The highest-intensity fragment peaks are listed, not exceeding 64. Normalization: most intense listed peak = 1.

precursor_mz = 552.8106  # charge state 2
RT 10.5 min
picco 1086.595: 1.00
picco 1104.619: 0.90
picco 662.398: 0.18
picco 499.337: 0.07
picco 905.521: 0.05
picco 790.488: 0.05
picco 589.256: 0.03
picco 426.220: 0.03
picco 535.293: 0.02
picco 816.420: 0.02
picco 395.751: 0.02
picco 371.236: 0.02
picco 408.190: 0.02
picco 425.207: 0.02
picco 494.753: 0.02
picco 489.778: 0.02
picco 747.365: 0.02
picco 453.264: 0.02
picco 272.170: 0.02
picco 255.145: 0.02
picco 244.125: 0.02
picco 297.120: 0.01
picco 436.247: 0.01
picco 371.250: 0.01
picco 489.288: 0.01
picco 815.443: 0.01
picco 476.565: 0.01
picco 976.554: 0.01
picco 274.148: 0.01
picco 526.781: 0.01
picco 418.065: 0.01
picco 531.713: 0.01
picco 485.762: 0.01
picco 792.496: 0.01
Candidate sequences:
1. QADKYKVPR, almost certain, 99%
Modified residues: none | Calculated mass: 1103.6087 Da | Error: -1.9 ppm | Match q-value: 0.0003 | Taxon: Caulobacter vibrioides
Marked peaks: 255.145 y2-NH3+; 272.170 y2+; 297.120 b3-H2O+; 371.236 y3+; 395.751 y6++; 425.207 b4-H2O+; 453.264 y7++; 499.337 y4+; 589.256 b5-NH3+; 662.398 y5+; 790.488 y6+; 815.443 b7-H2O+; 816.420 b7-NH3+; 905.521 y7+; 976.554 y8+; 1104.619 precursor+

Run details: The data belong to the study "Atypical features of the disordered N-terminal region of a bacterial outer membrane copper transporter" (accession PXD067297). The sample originates from Caulobacter vibrioides NA1000. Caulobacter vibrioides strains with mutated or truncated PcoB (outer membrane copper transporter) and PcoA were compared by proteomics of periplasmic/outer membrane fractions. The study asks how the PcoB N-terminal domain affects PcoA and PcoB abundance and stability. Protease: trypsin. Source instrument: timsTOF Pro.